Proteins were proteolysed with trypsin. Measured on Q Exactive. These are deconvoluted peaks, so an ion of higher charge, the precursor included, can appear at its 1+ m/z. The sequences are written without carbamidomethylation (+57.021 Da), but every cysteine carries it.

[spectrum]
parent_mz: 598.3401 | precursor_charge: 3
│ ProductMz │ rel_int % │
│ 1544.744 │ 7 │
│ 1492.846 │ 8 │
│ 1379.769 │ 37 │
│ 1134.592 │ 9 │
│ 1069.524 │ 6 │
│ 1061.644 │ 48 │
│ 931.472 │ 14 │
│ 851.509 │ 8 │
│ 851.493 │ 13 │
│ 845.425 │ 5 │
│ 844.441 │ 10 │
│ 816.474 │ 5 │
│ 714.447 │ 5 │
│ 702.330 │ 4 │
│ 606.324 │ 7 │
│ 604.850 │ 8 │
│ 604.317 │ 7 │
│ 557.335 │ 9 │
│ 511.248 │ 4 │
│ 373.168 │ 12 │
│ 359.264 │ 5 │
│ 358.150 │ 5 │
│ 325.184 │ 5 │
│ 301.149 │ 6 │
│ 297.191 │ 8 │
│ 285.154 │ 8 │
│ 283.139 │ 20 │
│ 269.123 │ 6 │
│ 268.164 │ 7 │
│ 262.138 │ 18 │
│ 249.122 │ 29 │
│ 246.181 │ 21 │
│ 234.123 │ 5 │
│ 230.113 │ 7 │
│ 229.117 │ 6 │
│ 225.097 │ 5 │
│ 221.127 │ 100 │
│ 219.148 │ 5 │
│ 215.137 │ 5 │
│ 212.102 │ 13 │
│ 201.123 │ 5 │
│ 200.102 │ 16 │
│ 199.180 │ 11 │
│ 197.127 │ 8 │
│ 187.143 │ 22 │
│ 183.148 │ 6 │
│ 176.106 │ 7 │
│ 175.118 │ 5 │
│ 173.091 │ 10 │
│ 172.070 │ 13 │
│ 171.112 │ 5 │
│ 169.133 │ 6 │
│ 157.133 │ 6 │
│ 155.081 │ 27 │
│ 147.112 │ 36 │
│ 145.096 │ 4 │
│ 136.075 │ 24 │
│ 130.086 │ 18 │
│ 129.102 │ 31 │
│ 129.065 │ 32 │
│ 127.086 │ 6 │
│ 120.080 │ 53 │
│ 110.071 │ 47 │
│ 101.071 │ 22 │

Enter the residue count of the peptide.
It contains 17 residues.

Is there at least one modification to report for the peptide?
No, none.

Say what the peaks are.
147.112 y(1) +K
246.181 y(2) +V
359.264 y(3) +I
714.447 y(6) +QQV
851.509 y(7) +H
1061.644 y(9) +PI
604.850 y(10)²⁺ +F
1379.769 y(12) +GN
1492.846 y(13) +L
129.065 b(2) +AG
200.102 b(3) +A
301.149 b(4) +T
604.317 b(12)²⁺
129.102 y(1)-H2O
130.086 y(1)-NH3
283.139 b(4)-H2O
101.071 a(2)
145.096 AT-CO internal
155.081 AT-H2O internal
171.112 LG internal
172.070 GN internal
173.091 AT internal
187.143 TL-CO internal
197.127 TL-H2O internal
212.102 GAT-H2O internal
215.137 TL internal
230.113 GAT internal
285.154 LGN internal
110.071 imm(H)
120.080 imm(F)

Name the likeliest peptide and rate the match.
AGATLGNFPIHQQVIVK (near certain, 99%)

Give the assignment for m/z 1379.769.
m/z 1379.769, ion y(12), the last 12 residues (GNFPIHQQVIVK), charge 1+.